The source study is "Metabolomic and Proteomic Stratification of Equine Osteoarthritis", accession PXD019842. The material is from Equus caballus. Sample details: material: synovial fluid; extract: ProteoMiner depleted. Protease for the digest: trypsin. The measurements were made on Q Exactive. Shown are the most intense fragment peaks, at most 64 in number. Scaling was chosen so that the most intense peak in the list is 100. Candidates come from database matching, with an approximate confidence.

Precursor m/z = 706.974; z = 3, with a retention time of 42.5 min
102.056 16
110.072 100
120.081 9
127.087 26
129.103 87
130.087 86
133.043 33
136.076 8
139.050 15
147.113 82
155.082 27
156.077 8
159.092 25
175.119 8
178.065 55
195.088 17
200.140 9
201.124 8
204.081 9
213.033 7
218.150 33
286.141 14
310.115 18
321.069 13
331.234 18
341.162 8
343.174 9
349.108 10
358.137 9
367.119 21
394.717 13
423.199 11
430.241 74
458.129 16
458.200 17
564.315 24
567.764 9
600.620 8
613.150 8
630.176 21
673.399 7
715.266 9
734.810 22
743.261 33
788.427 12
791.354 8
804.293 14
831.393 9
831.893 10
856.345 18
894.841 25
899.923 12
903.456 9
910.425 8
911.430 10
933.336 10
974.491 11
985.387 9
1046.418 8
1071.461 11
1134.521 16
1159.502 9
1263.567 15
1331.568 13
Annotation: 102.056 imm E; 110.072 imm H; 129.103 y1-H2O; 130.087 y1-NH3; 133.043 a1; 147.113 y1; 195.088 HG internal; 200.140 y2-H2O; 201.124 y2-NH3; 218.150 y2; 286.141 GDL internal; 310.115 HGD internal; 321.069 b2; 331.234 y3; 343.174 DRA internal; 394.717 y7²⁺; 423.199 HGDL internal; 458.129 b3; 458.200 ADDR internal; 567.764 y10²⁺; 630.176 b5; 673.399 y6; 715.266 a6; 743.261 b6; 788.427 y7; 831.393 y15²⁺; 831.893 y15²⁺ M+1; 856.345 b7; 894.841 b15²⁺; 899.923 y16²⁺; 903.456 y8; 974.491 y9; 985.387 b8; 1134.521 y10; 1263.567 y11
Best candidate: C[Carbamidomethyl]C[Carbamidomethyl]HGDLLEC[Carbamidomethyl]ADDRADLAK (0.99)
PTMs: carbamidomethylation on C1, carbamidomethylation on C2 and carbamidomethylation on C9 | Chemical formula: C83H135N27O32S3 | Theoretical neutral mass: 2117.8929 Da | Share of listed intensity explained: 64% | Cleavages seen: 13 of 17 | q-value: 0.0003 | Order taken from the database: G4-D5, R13-D15